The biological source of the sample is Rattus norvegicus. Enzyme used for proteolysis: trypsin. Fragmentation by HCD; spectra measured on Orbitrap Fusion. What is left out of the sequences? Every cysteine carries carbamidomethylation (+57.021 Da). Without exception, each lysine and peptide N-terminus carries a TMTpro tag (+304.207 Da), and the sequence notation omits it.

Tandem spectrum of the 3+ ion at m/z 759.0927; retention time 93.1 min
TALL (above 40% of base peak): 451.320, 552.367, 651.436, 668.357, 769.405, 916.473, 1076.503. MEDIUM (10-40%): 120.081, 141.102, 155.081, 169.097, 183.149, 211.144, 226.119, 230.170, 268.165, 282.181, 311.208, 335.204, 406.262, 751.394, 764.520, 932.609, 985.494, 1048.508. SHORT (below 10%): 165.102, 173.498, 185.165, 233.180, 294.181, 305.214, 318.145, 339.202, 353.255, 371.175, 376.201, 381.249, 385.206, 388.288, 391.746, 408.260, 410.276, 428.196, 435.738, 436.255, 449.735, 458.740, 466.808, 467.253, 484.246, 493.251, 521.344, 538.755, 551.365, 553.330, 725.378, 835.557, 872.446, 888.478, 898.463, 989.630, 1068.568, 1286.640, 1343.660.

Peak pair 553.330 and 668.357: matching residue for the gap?
A residue mass of 115.027, that of aspartate (D), matches the observed gap of 115.027.

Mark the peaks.
552.367 [y2], 651.436 [y3], 1076.503 [b6], 451.320 [y1], 916.473 [b5], 668.357 [b3], 769.405 [b4], 120.081 [immonium F], 169.097 [internal PA], 183.149 [internal PL-CO], 268.165 [internal PLG], 282.181 [internal PAL], 226.119 [internal GPA], 764.520 [y4], 1048.508 [a6], 406.262 [b1], 751.394 [b4-H2O], 932.609 [y6], 141.102 [internal PA-CO], 155.081 [internal GP], 211.144 [internal PL], 989.630 [y7], 898.463 [b5-H2O], 436.255 [internal PLGPA], 888.478 [a5], 305.214 [intact tag], 553.330 [b2], 339.202 [internal LGPA], 371.175 [internal CPL], 1286.640 [b8], 1343.660 [b9], 835.557 [y5], 381.249 [internal PALV], 466.808 [y6^2+], 428.196 [internal CPLG]

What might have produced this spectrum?
TFDTFCPLGPALVTK 99%

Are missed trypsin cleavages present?
No.

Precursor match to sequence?
With a calculated m/z of 759.0933, the error comes to -0.7 ppm.